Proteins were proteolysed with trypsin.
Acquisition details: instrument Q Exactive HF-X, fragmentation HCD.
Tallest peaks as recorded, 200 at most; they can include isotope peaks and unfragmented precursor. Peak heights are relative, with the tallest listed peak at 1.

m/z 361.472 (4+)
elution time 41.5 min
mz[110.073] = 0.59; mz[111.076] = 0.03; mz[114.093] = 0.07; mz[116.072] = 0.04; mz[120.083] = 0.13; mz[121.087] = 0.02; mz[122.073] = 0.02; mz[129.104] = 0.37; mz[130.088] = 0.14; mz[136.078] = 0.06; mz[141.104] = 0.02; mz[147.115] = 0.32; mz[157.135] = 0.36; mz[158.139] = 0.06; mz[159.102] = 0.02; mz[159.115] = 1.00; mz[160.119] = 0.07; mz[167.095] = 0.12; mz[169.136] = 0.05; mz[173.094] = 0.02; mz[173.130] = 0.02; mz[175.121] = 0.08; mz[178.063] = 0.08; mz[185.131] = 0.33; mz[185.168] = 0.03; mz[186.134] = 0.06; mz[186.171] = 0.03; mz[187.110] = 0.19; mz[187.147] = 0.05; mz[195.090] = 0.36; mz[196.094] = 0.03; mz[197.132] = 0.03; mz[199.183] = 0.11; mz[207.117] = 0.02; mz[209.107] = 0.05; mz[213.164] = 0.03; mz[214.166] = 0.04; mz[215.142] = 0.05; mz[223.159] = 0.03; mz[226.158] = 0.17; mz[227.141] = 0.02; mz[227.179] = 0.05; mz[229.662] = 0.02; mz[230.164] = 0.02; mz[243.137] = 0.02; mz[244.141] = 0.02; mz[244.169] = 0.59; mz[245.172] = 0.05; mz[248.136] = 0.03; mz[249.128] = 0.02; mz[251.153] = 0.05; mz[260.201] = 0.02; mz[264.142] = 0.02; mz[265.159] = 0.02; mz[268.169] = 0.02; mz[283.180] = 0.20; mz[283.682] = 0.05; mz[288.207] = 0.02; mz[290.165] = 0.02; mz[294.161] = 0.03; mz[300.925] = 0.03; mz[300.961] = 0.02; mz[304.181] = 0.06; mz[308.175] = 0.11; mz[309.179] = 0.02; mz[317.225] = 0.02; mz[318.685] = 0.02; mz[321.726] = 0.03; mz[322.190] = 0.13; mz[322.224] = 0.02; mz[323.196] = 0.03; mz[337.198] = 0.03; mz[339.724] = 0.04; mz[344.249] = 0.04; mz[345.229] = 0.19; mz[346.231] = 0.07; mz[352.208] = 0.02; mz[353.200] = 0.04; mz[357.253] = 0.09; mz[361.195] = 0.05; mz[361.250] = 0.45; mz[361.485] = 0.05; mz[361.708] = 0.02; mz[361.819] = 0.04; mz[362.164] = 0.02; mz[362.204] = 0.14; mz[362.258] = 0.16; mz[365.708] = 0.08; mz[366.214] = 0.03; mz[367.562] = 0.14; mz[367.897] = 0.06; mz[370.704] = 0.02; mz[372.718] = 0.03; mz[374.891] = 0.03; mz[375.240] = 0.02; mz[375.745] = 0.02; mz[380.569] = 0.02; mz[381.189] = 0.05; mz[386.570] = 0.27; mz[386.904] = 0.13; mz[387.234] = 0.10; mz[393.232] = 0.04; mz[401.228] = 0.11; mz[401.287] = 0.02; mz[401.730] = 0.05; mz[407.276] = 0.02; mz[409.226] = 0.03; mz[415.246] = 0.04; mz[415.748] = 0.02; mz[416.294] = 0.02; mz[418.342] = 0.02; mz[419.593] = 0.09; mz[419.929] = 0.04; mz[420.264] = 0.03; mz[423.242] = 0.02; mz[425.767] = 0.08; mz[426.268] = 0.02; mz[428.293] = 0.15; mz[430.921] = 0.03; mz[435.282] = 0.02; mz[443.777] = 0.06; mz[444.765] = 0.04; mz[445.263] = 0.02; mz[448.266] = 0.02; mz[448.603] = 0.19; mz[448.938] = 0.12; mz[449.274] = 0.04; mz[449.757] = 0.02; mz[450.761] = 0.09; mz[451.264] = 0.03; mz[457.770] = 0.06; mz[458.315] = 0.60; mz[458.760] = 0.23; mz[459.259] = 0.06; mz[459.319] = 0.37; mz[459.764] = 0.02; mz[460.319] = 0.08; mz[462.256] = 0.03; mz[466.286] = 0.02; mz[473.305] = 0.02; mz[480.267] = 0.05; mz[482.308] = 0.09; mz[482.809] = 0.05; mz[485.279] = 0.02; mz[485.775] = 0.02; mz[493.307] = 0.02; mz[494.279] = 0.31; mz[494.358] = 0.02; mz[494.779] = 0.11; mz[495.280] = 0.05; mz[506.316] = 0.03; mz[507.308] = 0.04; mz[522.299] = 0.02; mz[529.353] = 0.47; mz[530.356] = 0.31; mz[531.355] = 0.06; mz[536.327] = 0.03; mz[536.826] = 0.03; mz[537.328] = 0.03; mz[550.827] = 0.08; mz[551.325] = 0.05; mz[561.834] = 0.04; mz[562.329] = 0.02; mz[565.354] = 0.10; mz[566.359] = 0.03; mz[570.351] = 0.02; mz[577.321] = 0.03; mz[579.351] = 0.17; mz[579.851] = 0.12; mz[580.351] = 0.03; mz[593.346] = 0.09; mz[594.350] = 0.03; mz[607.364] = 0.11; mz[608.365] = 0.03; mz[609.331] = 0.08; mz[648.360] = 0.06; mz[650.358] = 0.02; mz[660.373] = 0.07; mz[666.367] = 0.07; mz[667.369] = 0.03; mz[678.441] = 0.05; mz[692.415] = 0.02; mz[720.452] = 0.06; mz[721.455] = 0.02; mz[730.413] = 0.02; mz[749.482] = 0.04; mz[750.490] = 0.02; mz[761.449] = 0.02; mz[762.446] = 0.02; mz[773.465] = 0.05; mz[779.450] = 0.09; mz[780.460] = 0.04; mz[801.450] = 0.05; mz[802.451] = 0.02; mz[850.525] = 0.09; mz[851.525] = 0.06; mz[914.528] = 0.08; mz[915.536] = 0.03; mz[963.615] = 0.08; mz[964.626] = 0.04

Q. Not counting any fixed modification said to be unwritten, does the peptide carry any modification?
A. No, none to report.

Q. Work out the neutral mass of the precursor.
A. With 1.00728 as the proton mass, (m/z − 1.00728) × 4 = 1441.859 Da.

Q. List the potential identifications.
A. VSVGHLTALHALPK
Match confidence: secure, 99%
Could also be: none

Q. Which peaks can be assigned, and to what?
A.
110.073 imm. H
111.076 imm. H isotope
129.104 y1-H2O
130.088 y1-NH3
147.115 y1
157.135 int(AL-CO)
158.139 int(AL-CO) isotope
159.115 a2
160.119 a2 isotope
167.095 int(GH-CO)
173.094 int(TA)
185.131 int(AL)
186.134 int(AL) isotope
187.110 b2
187.147 int(LT-CO)
195.090 int(GH)
196.094 int(GH) isotope
197.132 int(LT-H2O)
209.107 int(HA)
215.142 int(LT)
223.159 int(HL-CO)
226.158 y2-H2O
227.141 y2-NH3
244.169 y2
245.172 y2 isotope
251.153 int(HL)
268.169 b3-H2O
283.180 y5++
283.682 y5++ isotope
294.161 int(VGH)
308.175 int(GHL)
309.179 int(GHL) isotope
322.190 int(ALH)
323.196 int(ALH) isotope
339.724 y6++
357.253 y3
367.562 y10+++
367.897 y10+++ isotope
375.240 y7++
375.745 y7++ isotope
386.570 y11+++
386.904 y11+++ isotope
393.232 int(ALHA)
409.226 int(GHLT)
419.593 y12+++
419.929 y12+++ isotope
420.264 y12+++ 2nd isotope
423.242 int(HLTA)
425.767 y8++
426.268 y8++ isotope
428.293 y4
448.603 y13+++
448.938 y13+++ isotope
449.274 y13+++ 2nd isotope
462.256 b5-H2O
473.305 y9-H2O++
480.267 b5
482.308 y9++
482.809 y9++ isotope
565.354 y5
566.359 y5 isotope
570.351 y11-H2O++
579.351 y11++
579.851 y11++ isotope
580.351 y11++ 2nd isotope
593.346 b6
594.350 b6 isotope
678.441 y6
749.482 y7
750.490 y7 isotope
850.525 y8
851.525 y8 isotope
963.615 y9
964.626 y9 isotope

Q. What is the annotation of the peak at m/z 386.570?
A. m/z 386.570 is due to y11+++, that is, the last 11 residues (GHLTALHALPK), charge 3+.

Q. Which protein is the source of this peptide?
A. Amidohydrolase family protein (RAK27_17035, A0AAW9K3I4, Carnobacterium maltaromaticum), residues 234 to 247.

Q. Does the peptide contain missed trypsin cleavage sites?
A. Missed cleavages: none.